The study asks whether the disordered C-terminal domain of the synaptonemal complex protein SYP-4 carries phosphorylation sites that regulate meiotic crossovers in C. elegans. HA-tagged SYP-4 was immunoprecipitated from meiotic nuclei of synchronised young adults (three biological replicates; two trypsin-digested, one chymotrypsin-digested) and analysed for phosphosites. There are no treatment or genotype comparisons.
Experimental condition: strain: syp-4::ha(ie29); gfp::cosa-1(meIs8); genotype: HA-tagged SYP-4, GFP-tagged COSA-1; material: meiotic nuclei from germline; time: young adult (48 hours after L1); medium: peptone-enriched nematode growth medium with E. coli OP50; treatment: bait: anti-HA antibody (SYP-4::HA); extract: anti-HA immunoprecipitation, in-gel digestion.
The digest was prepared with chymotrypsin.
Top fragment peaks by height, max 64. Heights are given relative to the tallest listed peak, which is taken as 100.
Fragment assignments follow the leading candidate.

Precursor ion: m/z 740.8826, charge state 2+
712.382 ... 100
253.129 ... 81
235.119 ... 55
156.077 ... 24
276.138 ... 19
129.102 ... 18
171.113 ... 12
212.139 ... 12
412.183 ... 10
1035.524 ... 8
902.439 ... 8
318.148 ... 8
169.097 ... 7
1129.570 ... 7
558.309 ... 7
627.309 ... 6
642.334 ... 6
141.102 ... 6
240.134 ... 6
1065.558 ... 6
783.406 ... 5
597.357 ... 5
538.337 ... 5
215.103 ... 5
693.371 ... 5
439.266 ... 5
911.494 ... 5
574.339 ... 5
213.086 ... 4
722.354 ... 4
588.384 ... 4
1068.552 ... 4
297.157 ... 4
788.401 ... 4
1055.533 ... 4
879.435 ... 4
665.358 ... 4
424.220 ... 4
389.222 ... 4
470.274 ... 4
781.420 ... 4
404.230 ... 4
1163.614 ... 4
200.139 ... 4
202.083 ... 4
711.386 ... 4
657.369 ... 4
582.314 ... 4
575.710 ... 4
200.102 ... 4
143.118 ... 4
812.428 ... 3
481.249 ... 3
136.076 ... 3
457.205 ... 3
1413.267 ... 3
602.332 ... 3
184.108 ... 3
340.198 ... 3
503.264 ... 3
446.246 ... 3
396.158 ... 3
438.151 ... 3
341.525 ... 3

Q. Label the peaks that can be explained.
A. 143.12 = a2, 156.08 = y1, 171.11 = b2, 235.12 = y2-H2O, 253.13 = y2, 318.15 = b3, 439.27 = b5-CH4SO, 446.25 = b4, 503.26 = b5, 538.34 = b6-CH4SO, 574.34 = a6, 582.31 = y12 2+, 602.33 = b6, 693.37 = y7, 781.42 = b9-CH4SO, 788.40 = b8, 879.44 = y9, 902.44 = b10, 1035.52 = y11, 1129.57 = b12, 1163.61 = y12

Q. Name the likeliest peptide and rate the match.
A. AVM(+15.99)KGVADGGINVPH
Est. probability: 0.99